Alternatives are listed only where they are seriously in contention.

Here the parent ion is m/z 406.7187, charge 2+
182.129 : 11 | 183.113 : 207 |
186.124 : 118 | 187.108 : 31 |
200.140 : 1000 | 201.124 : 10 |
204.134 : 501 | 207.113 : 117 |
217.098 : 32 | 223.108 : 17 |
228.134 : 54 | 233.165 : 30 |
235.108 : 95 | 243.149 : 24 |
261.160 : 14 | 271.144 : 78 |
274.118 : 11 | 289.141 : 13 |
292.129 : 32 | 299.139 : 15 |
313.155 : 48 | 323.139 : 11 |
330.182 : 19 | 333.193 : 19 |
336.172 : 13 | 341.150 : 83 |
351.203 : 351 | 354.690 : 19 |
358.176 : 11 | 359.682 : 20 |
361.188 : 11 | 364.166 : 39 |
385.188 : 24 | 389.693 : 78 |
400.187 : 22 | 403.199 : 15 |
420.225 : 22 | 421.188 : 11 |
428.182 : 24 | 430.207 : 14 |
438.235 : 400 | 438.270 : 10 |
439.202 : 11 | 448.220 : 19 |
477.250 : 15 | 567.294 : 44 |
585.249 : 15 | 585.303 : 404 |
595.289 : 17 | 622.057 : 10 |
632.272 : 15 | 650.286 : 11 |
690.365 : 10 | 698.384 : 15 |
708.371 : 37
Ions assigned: 200.140 (a2), 204.134 (y2), 585.303 (y5), 438.235 (y4), 351.203 (y3), 186.124 (y2-H2O), 207.113 (int(FS-CO)), 235.108 (int(FS)), 228.134 (b2), 567.294 (y5-H2O), 292.129 (int(SFG)), 217.098 (int(FS-H2O)), 187.108 (y2-NH3), 233.165 (int(IF-CO)), 420.225 (y4-H2O), 333.193 (y3-H2O), 698.384 (y6), 261.160 (int(IF)), 358.176 (b3-NH3), 274.118 (int(SFG-H2O))
Putative IDs:
- NIFSFGK - 99%
Formula: C39H57N9O10; Calculated mass: 811.4228 Da; Explained intensity: 77%; Bond coverage: 5 of 6; Species: Chlorobaculum tepidum; Precursor neutral mass: 811.423 Da; Residues the ladder does not order: G6-K7

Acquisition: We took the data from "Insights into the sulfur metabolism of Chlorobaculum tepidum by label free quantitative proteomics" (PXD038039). The biological source of the sample is Chlorobaculum tepidum TLS. Conditions of this sample: material: extracellular sulfur globules; time: 40 hours post incubation. Digest: trypsin. Fragmentation = HCD.